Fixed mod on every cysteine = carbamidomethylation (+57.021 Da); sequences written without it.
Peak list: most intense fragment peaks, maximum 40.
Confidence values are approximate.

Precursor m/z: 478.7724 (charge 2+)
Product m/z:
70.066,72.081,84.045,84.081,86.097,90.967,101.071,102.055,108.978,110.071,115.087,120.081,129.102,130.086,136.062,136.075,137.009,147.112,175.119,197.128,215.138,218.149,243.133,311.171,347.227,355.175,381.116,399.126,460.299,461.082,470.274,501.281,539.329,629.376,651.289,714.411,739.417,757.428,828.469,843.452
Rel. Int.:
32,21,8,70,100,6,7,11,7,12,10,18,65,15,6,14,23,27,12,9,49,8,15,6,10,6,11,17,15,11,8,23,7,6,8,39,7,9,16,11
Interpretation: LEGPNVSLK
P(correct): 0.98
Mods: none | Elemental formula: C42H73N11O14 | Monoisotopic mass: 955.5338 Da | Backbone bonds with an ion: 4 of 8 | Neutral mass: 955.530 Da
Peak identities: 70.066 = immonium P | 72.081 = immonium V | 84.045 = immonium E-H2O | 84.081 = immonium K-NH3 | 86.097 = immonium L/I | 102.055 = immonium E | 129.102 = y1-H2O | 130.086 = y1-NH3 | 147.112 = y1 | 215.138 = a2 | 243.133 = b2 | 311.171 = internal PNV | 347.227 = y3 | 714.411 = y7 | 843.452 = y8
Looks chimeric with: KAQKPWAK, charge 2, m/z 478.79; its peaks: 218.149 = y2 | 501.281 = y4 | 629.376 = y5 | 739.417 = b6 | 757.428 = y6 | 828.469 = y7

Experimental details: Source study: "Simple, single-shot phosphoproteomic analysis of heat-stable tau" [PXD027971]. Organisms in this study: Macaca mulatta and Rattus norvegicus. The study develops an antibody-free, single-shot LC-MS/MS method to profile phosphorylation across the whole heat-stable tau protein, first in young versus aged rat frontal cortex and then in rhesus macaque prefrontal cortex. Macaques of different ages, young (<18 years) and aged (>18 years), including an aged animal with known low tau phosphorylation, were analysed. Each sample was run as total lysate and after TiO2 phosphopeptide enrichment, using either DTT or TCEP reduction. Conditions of this sample: material: dorsolateral prefrontal cortex; time: 25.3 years of age; age group: aged; extract: heat-stable fraction, total lysate (unenriched). The protease used was trypsin. The spectra were recorded on Q Exactive.